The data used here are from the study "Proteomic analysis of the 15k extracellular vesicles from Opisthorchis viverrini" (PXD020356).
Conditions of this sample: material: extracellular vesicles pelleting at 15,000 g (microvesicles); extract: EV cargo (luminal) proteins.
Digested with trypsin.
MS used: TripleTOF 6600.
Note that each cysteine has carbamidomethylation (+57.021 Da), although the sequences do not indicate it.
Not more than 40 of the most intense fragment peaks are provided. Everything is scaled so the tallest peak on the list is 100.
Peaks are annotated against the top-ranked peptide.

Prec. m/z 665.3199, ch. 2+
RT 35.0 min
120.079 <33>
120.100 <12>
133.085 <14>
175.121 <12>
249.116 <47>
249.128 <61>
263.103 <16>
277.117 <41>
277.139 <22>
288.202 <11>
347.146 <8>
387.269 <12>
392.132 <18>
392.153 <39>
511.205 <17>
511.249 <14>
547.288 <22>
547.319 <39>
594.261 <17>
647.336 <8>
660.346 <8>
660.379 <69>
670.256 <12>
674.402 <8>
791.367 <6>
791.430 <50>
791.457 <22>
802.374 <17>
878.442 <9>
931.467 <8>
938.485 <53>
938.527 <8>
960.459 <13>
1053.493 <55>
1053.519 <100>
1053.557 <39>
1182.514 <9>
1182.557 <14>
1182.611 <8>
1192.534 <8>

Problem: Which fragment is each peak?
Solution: y1 +R = 175.121, y2 +I = 288.202, y3 +V = 387.269, y5 +LC = 660.379, y6 +M = 791.430, y7 +F = 938.485, y8 +D = 1053.519, y9 +E = 1182.557, b2 +FE = 277.117, b5 +DFM = 670.256, a2 = 249.128, internal-DF = 263.103, imm. F = 120.079

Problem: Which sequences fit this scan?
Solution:
#1 FEDFMLCVIR (prob. 0.99)

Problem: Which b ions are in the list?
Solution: b2 and b5.

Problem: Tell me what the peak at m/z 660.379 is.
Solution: That peak, m/z 660.379, is y5: the last 5 residues (LCVIR), charge 1+.

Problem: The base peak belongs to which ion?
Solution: The peak at m/z 1053.519 belongs to y8, i.e. the last 8 residues (DFMLCVIR), charge 1+.